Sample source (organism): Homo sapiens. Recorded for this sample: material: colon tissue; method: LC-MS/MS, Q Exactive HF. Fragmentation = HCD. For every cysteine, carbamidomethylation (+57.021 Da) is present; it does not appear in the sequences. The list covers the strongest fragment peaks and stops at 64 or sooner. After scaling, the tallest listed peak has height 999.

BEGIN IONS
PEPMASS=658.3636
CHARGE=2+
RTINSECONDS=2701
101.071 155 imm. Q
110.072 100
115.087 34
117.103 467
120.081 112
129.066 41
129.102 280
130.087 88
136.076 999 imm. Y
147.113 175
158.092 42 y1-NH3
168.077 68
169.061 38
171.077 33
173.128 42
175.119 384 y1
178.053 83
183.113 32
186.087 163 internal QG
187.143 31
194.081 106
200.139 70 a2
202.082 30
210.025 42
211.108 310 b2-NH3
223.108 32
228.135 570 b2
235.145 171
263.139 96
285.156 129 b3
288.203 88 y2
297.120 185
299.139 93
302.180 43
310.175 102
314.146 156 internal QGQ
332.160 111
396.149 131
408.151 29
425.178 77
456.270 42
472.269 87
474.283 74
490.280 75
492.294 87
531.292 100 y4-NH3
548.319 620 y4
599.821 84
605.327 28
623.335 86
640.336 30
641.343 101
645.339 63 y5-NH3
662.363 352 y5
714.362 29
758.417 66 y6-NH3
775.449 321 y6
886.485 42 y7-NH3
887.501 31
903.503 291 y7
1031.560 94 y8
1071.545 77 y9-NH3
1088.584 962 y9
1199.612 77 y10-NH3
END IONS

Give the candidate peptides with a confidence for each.
VQGQQLNPYLR
Certainty: 90%
Lower-ranked matches: -

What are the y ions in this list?
y1, y2, y4, y5, y6, y7, y8 and y9.

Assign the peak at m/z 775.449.
The ion at m/z 775.449 is y6, corresponding to the last 6 residues (LNPYLR), charge 1+.

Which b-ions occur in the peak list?
b2 and b3.